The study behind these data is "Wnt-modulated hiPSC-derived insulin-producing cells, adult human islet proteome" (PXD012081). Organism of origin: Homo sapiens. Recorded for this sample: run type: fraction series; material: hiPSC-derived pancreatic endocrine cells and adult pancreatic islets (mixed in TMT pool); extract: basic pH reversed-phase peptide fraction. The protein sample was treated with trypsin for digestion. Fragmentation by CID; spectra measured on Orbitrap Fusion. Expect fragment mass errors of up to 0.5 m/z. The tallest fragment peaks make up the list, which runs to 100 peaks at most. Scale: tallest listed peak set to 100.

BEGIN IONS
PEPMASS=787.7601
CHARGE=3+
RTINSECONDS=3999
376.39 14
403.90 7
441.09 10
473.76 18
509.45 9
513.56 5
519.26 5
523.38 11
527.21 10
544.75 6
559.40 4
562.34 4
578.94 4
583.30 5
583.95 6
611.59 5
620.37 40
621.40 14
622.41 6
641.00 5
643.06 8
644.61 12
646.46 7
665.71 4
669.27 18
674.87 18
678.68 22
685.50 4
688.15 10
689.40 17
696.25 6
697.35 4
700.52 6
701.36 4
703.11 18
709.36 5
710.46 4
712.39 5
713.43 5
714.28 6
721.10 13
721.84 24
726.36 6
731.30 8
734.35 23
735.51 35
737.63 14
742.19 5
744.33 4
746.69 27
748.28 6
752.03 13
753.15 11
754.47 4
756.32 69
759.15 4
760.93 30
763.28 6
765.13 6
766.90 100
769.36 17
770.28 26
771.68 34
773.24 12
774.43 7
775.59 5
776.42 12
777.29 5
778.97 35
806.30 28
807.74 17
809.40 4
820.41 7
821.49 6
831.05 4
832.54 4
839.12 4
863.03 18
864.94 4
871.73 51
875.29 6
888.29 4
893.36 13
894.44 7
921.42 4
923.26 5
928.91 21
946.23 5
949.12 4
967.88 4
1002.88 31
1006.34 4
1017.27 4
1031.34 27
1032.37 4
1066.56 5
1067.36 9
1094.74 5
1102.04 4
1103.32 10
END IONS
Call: [+229.1629]-HRLEDM[+15.9949]EQALSPSVFK[+229.1629]
Confidence: strong
PTMs: a TMT 6/10/11-plex tag on the N-terminus, oxidation on M6 and a TMT 6/10/11-plex tag on K16
Calculated mass: 2360.2564 Da
Precursor mass error: +0.9 ppm
Matched intensity: 11%
Bond coverage: 7 of 15
Assigned peaks: y5 806.30, b9++ 678.68, b11-H2O++ 769.36, y1 376.39, y6 893.36, y2 or b2 523.38, b5++ 441.09, b8++ 643.06, y6 M+1 894.44, y4 709.36